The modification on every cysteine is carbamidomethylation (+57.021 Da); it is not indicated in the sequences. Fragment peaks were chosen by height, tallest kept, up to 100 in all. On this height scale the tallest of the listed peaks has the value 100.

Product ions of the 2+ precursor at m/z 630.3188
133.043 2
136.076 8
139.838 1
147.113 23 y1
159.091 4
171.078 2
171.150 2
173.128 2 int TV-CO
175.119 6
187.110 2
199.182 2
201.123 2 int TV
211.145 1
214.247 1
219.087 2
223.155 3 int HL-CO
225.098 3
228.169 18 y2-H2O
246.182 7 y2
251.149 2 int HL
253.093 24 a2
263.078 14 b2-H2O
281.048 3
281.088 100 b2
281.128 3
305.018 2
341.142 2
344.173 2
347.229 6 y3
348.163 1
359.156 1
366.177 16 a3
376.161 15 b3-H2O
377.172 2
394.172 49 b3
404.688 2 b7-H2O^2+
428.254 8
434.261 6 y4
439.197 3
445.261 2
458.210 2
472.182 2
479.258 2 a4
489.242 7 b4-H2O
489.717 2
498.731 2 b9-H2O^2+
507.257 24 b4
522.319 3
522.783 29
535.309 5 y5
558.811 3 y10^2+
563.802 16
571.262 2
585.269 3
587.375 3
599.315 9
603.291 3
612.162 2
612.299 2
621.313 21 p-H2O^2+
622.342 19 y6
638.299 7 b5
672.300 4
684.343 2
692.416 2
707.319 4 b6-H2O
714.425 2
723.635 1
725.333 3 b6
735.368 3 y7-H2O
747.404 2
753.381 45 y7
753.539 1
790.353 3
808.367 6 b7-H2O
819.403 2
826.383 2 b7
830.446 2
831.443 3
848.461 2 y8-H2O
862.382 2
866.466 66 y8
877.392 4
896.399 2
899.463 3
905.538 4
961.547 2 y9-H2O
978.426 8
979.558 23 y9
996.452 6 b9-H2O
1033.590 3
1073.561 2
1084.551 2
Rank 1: [Formyl]-DHLLMSTSTVK
Est. probability: 90%
Modifications: formylation on the N-terminus; Molecular formula: C53H90N14O19S; Monoisotopic mass: 1258.6227 Da; Error: +0.2 ppm; Protein: Lipocalin 15 (LCN15, A0A9L0RF79); Location: 44-54; Protein's organism: Equus caballus; Order not shown by the fragments: none

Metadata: The sample is from Equus caballus. Experimental condition: material: spermatozoa (semen pellet). Digestion: trypsin. The mass spectrometer used was Q Exactive HF, with HCD as the fragmentation method.